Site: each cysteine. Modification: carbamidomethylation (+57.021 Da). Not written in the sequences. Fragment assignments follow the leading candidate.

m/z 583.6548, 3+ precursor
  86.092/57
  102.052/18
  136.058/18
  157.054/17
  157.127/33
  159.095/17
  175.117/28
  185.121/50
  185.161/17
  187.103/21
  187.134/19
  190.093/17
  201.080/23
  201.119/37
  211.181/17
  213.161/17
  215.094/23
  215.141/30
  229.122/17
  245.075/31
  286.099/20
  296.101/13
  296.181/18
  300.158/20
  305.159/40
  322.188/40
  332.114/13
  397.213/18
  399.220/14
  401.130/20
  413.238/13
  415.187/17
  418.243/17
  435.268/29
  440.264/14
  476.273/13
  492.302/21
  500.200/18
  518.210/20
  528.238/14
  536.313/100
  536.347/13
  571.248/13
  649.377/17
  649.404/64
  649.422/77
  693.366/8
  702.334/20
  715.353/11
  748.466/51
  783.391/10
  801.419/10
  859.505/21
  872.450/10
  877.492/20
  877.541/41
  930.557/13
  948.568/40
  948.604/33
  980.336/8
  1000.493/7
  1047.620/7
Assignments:
y4	536.313
y5	649.404
y6	748.466
y2-NH3	305.159
y2	322.188
y8	948.568
y3	435.268
y1	175.117
y7-H2O	859.505
internal VAE	300.158
b7	702.334
y3-NH3	418.243
internal AEVL	413.238
y8-H2O	930.557
b8-H2O	783.391
b9	872.450
y9	1047.620
ID: ALVSSEDVAEVLTIFR
Estimated confidence: 99%
Error: +4.0 ppm
Intensity explained: 35%
Bond coverage: 9 of 15
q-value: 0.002
Residues the ladder does not order: A1-D7

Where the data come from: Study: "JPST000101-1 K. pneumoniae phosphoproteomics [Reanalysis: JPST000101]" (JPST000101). The sample derives from Klebsiella pneumoniae. Sample details: extract: phosphopeptide enrichment. For digestion, trypsin was used. The mass spectrometer used for acquisition was TripleTOF 5600.